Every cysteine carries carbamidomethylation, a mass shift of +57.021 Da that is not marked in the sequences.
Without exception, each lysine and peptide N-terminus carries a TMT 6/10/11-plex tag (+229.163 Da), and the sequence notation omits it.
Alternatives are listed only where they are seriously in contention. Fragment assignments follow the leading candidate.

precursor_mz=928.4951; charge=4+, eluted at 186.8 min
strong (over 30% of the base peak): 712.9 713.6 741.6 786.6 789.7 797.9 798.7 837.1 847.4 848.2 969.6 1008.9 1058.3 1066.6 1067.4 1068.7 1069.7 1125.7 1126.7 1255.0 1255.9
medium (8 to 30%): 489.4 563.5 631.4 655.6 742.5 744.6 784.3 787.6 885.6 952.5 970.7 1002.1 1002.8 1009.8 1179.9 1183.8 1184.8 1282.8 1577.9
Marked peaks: no ion series assigned
Call: no reliable match
Observed mass: 3709.951 Da

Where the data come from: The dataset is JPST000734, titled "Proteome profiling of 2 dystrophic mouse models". The sample is from Mus musculus. Conditions of this sample: strain: C57BL/6 background; material: tibialis anterior muscle; health: mixed: healthy and Duchenne muscular dystrophy models; time: 16 weeks of age; multiplexed genotypes: wild type, mdx, mdx52 (3 mice each). The digestion used trypsin. Acquisition: CID on Q Exactive. Fragments were measured at unit resolution, so match them within 0.5 m/z.